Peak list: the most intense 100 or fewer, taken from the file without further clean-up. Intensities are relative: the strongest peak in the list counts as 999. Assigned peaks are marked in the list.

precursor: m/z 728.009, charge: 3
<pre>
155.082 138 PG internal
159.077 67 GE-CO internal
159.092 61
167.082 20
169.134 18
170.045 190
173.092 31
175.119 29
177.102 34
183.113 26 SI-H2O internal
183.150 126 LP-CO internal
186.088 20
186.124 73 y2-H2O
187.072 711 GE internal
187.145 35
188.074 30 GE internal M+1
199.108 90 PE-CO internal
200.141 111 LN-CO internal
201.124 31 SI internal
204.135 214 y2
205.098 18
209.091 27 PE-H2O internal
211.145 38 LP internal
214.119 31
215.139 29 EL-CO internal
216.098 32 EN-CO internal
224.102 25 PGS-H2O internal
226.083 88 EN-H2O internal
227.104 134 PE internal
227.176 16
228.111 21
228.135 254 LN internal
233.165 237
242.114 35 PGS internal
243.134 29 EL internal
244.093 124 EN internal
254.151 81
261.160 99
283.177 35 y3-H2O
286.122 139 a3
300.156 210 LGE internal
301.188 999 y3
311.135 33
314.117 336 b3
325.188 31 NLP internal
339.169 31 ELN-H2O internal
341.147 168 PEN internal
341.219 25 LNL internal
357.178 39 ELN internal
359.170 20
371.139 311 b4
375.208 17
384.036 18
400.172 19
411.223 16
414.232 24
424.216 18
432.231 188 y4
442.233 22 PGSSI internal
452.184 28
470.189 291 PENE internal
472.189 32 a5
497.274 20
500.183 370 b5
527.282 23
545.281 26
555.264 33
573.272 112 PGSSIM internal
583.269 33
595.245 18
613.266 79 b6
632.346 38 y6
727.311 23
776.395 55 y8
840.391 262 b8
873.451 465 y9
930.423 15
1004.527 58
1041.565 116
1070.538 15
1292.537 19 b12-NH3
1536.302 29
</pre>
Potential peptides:
1. C[Pyro-carbamidomethyl]GLGELNLPENEPGSSIMPGK: fair, 70%

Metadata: Species of origin: Sordaria macrospora. The sample: material: mycelium, biotin affinity-enriched proteins; medium: Biomalt maize medium. enzyme=trypsin. MS instrument: Q Exactive HF. Fragment peaks have been charge-reduced to 1+ wherever their charge could be determined.